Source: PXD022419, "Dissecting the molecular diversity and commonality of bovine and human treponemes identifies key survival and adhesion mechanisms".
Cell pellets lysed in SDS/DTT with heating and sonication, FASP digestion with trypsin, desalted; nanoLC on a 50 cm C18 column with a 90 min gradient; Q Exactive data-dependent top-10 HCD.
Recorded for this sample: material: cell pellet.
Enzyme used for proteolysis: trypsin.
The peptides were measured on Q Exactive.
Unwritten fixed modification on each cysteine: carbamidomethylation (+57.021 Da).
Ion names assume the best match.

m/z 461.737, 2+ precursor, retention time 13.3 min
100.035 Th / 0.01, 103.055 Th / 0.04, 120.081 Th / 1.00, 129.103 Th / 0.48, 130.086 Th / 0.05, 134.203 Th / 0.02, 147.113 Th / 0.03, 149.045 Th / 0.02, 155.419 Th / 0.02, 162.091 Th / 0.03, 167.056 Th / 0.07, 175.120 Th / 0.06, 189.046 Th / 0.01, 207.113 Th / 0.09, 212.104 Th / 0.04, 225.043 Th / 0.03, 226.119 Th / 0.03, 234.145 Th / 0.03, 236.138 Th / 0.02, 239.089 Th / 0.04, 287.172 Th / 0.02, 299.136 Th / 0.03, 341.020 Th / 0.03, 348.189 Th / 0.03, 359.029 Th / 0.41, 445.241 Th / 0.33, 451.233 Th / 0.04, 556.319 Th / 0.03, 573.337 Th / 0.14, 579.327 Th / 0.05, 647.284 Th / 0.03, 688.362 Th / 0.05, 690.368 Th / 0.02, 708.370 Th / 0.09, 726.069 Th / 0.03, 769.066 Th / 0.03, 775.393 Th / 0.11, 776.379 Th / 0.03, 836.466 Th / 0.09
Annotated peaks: y1 +K (147.113), y2 +S (234.145), y3 +N (348.189), y4 +P (445.241), y5 +K (573.337), y5^2 (287.172), y6 +D (688.362), y7 +S (775.393), y1-H2O (129.103), y1-NH3 (130.086), a2 (207.113), int PN (212.104), int PNS (299.136), imm(F) (120.081)
Possible identities:
1) FSDKPNSK - 99%
Modified residues: none
Elemental formula: C40H63N11O14
Explained intensity: 66%
Cleavages seen: 7 of 7
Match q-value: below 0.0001
Protein: Sulfatase-modifying factor enzyme-like domain-containing protein (HMPREF9195_00702, A0AA87NV59)
Residues the ladder does not order: none